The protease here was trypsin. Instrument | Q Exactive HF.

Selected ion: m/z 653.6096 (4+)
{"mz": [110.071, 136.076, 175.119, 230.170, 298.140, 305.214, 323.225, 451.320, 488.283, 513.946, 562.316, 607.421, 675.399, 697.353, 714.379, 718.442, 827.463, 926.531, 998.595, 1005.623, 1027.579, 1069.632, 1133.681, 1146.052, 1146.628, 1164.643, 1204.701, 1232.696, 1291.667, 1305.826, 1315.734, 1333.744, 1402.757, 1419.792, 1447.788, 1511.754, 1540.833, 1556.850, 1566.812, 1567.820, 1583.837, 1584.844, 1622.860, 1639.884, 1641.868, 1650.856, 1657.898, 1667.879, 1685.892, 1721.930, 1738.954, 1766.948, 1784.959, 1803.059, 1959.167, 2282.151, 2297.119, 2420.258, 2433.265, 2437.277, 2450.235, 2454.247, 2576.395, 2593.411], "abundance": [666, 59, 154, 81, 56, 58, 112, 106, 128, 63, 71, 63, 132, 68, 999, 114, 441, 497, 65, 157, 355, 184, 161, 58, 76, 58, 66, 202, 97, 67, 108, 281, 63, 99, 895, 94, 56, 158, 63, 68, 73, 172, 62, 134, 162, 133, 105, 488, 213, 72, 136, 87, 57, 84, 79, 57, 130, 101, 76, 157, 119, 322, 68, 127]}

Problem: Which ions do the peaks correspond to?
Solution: immonium H = 110.071 | immonium Y = 136.076 | y1 = 175.119 | internal PEA = 298.140 | intact tag = 305.214 | y4 = 488.283 | y6-NH3 = 697.353 | y6 = 714.379 | y7 = 827.463 | y8 = 926.531 | b3 = 998.595 | y9 = 1027.579 | b4 = 1069.632 | y10-H2O = 1146.628 | y10 = 1164.643 | a5 = 1204.701 | b5 = 1232.696 | b6-H2O = 1315.734 | b6 = 1333.744 | a7 = 1419.792 | b7 = 1447.788 | a8 = 1556.850 | b8-NH3 = 1567.820 | b8 = 1584.844 | a9 = 1657.898 | b9-H2O = 1667.879 | b9 = 1685.892 | b10-H2O = 1766.948 | b10 = 1784.959 | b16-NH3 = 2420.258

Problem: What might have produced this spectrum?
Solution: [+304.2071]-K[+304.2071]TC[+57.0215]AYTNHTVLPEALER, 0.99

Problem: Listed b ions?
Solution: b3, b4, b5, b6, b7, b8, b9 and b10.

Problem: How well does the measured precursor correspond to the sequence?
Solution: +0.3 ppm, based on a calculated m/z of 653.6094.

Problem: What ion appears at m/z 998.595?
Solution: It is b3 at m/z 998.595: the first 3 residues (KTC), charge 1+.